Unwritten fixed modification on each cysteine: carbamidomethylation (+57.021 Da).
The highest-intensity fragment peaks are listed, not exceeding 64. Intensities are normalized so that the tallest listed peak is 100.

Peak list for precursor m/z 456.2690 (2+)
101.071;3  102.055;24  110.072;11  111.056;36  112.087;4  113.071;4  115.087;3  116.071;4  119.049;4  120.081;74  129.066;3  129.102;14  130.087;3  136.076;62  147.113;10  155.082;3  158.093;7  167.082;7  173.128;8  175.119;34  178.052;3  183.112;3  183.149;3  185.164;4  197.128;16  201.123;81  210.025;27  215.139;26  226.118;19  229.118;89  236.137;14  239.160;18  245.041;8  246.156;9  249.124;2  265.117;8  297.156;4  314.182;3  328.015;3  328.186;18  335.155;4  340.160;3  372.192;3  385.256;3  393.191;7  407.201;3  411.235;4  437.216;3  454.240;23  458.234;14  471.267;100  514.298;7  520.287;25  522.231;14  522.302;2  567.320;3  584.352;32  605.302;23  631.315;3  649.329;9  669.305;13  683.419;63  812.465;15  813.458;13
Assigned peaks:
y1	175.119
y2	246.156
y4	471.267
y4(2+)	236.137
y5	584.352
y6	683.419
y7	812.465
b2	229.118
b3	328.186
y1-NH3	158.093
y4-NH3	454.240
y5-NH3	567.320
a2	201.123
int. PQ	226.118
int. PQA	297.156
imm(Q)	101.071
imm(E)	102.055
imm(R-NH3)	112.087
Proposed peptide: VEVLPQAR
Confidence in the match: high
Chemical formula: C40H70N12O12 | Theoretical neutral mass: 910.5236 Da | Explained intensity: 51% | Backbone bonds with an ion: 6 of 7 | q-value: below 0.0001 | Source protein: Cdc42 effector protein 1 (CDC42EP1, Q00587) | Measured neutral mass: 910.523 Da

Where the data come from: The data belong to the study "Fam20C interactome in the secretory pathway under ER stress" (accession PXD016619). Derived from Homo sapiens. Sample conditions: strain: HepG2; material: cells; genotype: FLAG-tagged Fam20C overexpression; extract: anti-FLAG immunoprecipitation, in-gel digest. Proteins were proteolysed with trypsin. The spectra come from Q Exactive, and fragmentation was by HCD.